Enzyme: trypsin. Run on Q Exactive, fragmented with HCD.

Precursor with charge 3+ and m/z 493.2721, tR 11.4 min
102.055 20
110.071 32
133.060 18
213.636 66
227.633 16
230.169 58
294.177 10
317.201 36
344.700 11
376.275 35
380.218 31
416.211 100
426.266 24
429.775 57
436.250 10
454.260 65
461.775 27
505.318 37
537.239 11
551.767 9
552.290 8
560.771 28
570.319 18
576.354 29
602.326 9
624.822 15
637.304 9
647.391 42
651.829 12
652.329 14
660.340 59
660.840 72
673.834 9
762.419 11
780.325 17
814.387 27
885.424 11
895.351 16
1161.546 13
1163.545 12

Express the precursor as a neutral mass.
Multiplying (m/z − 1.00728) by 3 gives a neutral mass of 1476.794 Da.

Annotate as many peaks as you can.
imm(E) = 102.055, cleaved tag = 230.169, b3++ = 294.177, b1 = 317.201, y1 = 376.275, b5++ = 416.211, y2 = 505.318, b8++ = 551.767, b3-NH3 = 570.319, y3 = 576.354, y4 = 647.391, y5 = 762.419, b5-NH3 = 814.387, b6-NH3 = 885.424

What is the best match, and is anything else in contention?
[TMT6plex]-SNREDAAEK[TMT6plex]
Probability correct: 0.99

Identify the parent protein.
E2F-associated phosphoprotein (EAPP, Q56P03), residues 237 to 245.

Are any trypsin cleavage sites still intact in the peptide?
1, C-terminal to R3.